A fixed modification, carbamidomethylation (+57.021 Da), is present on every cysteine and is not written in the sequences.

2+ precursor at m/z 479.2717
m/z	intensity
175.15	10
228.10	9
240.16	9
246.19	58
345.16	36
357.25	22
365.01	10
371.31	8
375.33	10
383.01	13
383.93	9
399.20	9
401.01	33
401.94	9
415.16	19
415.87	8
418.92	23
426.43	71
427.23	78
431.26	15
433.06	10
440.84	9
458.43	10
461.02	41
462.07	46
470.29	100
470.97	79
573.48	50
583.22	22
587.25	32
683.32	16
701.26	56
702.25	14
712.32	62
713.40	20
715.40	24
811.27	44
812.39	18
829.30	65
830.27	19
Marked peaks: y2 +VK = 246.19; y5 +PDE = 587.25; y6 +N = 701.26; y7 +K = 829.30; y7^2+ = 415.16; b3 +KKN = 371.31; b5 +PD = 583.22; b6 +E = 712.32; b7 +V = 811.27; y2-H2O = 228.10; b2-NH3 = 240.16; prec-H2O^2+ = 470.29; y6 isotope = 702.25; b6 isotope = 713.40; y7 isotope = 830.27
Plausible peptides: {"KKNPDEVK": 0.99}
Modified residues: none
Formula: C41H72N12O14
Monoisotopic mass: 956.5291 Da
Error: -0.3 ppm
Protein match: Parvalbumin alpha (Pvalb, P32848)
Taxon: Mus musculus

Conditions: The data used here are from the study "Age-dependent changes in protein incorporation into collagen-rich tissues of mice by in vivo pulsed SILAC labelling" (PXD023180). The sample originates from Mus musculus. Male mice were fed a heavy-lysine SILAC diet for 3-week pulses at different ages (weaning to 7 weeks, with or without a 3-week light chase; 12–15 weeks; 42–45 weeks). The study measured new protein incorporation into cartilage, bone, skin and plasma to follow proteome turnover during skeletal growth and ageing. Experimental condition: treatment: pulsed SILAC heavy lysine diet. Enzymatic digestion was performed using trypsin. Fragmentation: CID. Fragment tolerance: 0.5 m/z.